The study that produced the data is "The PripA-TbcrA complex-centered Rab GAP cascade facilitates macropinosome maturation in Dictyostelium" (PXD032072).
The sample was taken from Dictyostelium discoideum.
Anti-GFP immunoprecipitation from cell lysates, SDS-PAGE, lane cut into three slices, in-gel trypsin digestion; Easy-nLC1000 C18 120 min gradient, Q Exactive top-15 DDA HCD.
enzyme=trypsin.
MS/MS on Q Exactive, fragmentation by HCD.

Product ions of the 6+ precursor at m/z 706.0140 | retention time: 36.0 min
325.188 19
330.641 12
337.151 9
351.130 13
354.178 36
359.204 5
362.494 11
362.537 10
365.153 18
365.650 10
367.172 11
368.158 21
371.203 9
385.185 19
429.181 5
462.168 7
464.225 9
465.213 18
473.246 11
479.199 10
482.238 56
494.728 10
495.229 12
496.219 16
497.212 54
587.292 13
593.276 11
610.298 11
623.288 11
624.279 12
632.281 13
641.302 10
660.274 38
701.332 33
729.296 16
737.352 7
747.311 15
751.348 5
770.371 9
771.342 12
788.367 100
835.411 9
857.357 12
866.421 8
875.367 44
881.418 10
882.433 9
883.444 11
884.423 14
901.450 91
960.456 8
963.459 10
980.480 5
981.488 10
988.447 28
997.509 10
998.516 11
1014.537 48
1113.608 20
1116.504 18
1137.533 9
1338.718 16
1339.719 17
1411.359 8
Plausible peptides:
  HGSTNYSQLQQQQQQPQQQPQQQSSPQVIISNNNSPR (90%)
Mods: none | Molecular formula: C174H276N60O64 | Monoisotopic mass: 4230.0187 Da | Intensity explained: 73% | Bonds covered: 16 of 36 | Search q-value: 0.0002 | Protein: PH domain-containing protein DDB_G0275795 (DDB_G0275795, Q1ZXL0) | Residues: 423-459 | Protein's organism: Dictyostelium discoideum | Precursor neutral mass: 4230.040 Da | Order not shown by the fragments: H1-N5, Q11-Q19, P20-S25, P26-Q27, S35-R37
Marked peaks: PQV internal = 325.188, b6²⁺ = 330.641, QQP internal = 354.178, y3 = 359.204, b4-H2O = 365.153, QQQ internal = 385.185, b8-H2O²⁺ = 429.181, y4 = 473.246, b5-H2O = 479.199, QQQP internal = 482.238, b9²⁺ = 494.728, b9²⁺ iso1 = 495.229, b5 = 497.212, y5 = 587.292, a6 = 632.281, b6 = 660.274, y6 = 701.332, b7-H2O = 729.296, b7 = 747.311, y7-NH3 = 771.342, y7 = 788.367, b8-H2O = 857.357, b8 = 875.367, y8-H2O = 883.444, y8-NH3 = 884.423, y8 = 901.450, a9 = 960.456, b9 = 988.447, y18²⁺ = 997.509, y9 = 1014.537, y10 = 1113.608, b10 = 1116.504, y12 = 1338.718, y12 iso1 = 1339.719